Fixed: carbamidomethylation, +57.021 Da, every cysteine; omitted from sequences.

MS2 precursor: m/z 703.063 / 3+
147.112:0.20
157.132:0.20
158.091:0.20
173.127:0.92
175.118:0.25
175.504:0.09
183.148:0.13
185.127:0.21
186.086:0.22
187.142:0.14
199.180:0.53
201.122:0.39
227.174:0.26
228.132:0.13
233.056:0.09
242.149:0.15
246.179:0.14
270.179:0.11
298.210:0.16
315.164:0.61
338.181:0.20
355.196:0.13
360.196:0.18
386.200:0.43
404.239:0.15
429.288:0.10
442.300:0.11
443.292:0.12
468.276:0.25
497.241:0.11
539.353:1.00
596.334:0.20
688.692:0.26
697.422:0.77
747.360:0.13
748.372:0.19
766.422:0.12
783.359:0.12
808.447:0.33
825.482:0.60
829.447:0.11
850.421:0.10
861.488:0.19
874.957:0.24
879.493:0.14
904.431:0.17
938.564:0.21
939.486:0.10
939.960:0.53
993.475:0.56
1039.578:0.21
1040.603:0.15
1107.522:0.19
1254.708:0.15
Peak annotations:
y1	147.11
NA-CO internal	158.09
y3²⁺	173.13
NA internal	186.09
LI-CO internal	199.18
b2	201.12
LI internal	227.17
IN internal	228.13
IQ internal	242.15
y2	246.18
y5²⁺	270.18
b3	315.16
PGSL internal	355.20
b4	386.20
y8-H2O²⁺	404.24
y4	442.30
PGSLI internal	468.28
y5	539.35
PGSLIQ internal	596.33
y7	697.42
y8-NH3	808.45
y8	825.48
y17²⁺	861.49
y9	938.56
y12	1254.71
Peptide: SINAPGSLIQSTIQGTPPVVK [99%]
Calculated monoisotopic mass: 2106.1685 Da
Explained intensity: 61%
Source protein: Zinc finger protein lsy-27 (lsy-27, O45526)
Protein positions: 118-138
Taxon: Caenorhabditis elegans

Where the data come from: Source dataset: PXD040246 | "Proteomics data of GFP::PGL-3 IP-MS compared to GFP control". Derived from Caenorhabditis elegans. Embryo extracts incubated with GFP-Trap beads, washed, boiled in SDS buffer, SDS-PAGE and in-gel digestion; nanoLC (C18, 73-min gradient) on Orbitrap Exploris 480 with FAIMS Pro (CV -45/-65), DDA, label-free quantification. Sample details: material: embryos; treatment: heat stress (26 °C); extract: GFP-Trap immunoprecipitation. The protease used was trypsin. Spectra were recorded on Orbitrap Exploris 480 using HCD fragmentation.